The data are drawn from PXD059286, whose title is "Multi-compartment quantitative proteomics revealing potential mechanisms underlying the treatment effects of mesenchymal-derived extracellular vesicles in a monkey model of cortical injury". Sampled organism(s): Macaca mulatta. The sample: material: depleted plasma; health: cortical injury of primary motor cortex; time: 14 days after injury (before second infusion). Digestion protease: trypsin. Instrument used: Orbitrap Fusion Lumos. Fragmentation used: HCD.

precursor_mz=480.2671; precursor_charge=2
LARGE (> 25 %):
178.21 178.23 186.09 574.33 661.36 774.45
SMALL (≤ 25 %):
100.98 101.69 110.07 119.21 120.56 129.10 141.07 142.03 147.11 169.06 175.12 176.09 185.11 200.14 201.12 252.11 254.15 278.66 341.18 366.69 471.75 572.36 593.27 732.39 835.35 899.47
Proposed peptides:
1. ANLSSQALR [99%]
Mods: none | Molecular formula: C39H70N14O14 | Mass error: +0.1 ppm | Explained intensity: 49% | Bond coverage: 4 of 8 | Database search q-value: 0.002
Identified fragments: {"b2-NH3": 169.06, "y1": 175.12, "b2": 186.09, "int(LS)": 201.12, "precursor-NH3^2+": 471.75, "y5": 574.33, "y6": 661.36, "y7": 774.45}